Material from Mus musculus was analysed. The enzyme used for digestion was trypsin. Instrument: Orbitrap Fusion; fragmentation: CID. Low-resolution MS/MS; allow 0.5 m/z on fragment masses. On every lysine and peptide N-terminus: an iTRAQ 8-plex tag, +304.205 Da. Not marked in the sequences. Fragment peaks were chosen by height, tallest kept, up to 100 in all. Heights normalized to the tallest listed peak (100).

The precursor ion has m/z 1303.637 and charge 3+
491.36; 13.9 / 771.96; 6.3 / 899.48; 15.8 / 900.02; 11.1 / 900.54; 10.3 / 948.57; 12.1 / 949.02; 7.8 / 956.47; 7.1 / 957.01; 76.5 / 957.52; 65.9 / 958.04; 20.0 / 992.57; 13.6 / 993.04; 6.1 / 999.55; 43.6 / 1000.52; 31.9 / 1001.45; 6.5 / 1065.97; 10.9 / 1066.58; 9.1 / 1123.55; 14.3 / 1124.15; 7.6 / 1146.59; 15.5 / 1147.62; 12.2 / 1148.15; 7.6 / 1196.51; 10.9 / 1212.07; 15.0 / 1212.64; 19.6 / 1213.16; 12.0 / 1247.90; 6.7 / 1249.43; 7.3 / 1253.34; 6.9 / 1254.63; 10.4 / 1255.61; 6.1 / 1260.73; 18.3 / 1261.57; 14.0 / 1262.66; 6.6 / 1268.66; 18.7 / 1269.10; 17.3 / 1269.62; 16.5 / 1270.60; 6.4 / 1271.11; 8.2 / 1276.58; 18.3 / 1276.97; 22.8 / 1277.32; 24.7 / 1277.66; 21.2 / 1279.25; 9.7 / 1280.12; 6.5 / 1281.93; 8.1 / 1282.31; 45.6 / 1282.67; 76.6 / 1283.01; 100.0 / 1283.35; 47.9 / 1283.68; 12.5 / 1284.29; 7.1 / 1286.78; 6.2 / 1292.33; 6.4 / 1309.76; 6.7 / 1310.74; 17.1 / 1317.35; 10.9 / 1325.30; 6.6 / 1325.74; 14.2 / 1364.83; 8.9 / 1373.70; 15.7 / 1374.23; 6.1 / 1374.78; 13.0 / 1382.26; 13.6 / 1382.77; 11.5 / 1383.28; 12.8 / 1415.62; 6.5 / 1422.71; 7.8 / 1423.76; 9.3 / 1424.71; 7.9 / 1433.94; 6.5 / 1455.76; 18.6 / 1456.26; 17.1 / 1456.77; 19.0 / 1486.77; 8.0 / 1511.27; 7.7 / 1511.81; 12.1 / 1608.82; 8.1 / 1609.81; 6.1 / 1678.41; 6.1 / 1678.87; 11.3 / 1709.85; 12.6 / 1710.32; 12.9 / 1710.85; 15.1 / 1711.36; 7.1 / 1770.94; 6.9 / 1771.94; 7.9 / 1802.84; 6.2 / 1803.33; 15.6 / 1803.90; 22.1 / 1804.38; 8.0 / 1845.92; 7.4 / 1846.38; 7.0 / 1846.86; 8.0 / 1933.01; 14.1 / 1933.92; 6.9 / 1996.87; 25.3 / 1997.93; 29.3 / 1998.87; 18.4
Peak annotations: y8 999.55; y9 +M(+15.99) 1146.59; y10 +N 1260.73; y11 +L 1373.70; y12 +I 1486.77; y16 1996.87; y25²⁺ 1710.32; b2 +AD 491.36; b8²⁺ 771.96; b10²⁺ +QQ 900.02; b11²⁺ +N 957.01; b12²⁺ +A 992.57; b13²⁺ +F 1065.97; b15²⁺ +YE 1212.07; b16²⁺ +I 1268.66; b17²⁺ +L 1325.30; b18²⁺ +N 1382.26; b25²⁺ 1803.90; b22-H2O²⁺ 1608.82; a10 1770.94; b19²⁺ or y21-H2O²⁺ 1455.76; y8 iso1 1000.52; y10 iso1 1261.57; y16 iso1 1997.93
Peptide candidates:
1. ADNN(+0.98)FNKEQQNAFYEILNM(+15.99)PNLNEEQR: long shot, 25%
2. ADN(+0.98)NFNKEQQNAFYEILNM(+15.99)PNLNEEQR: long shot, 25%
3. ADNNFN(+0.98)KEQQNAFYEILNM(+15.99)PNLNEEQR: long shot, 20%
4. ADNNFNKEQQN(+0.98)AFYEILNM(+15.99)PNLNEEQR: long shot, 20%
The site of the modification is ambiguous.
Source protein: Immunoglobulin G-binding protein A (spa, P38507)
Organism: Staphylococcus aureus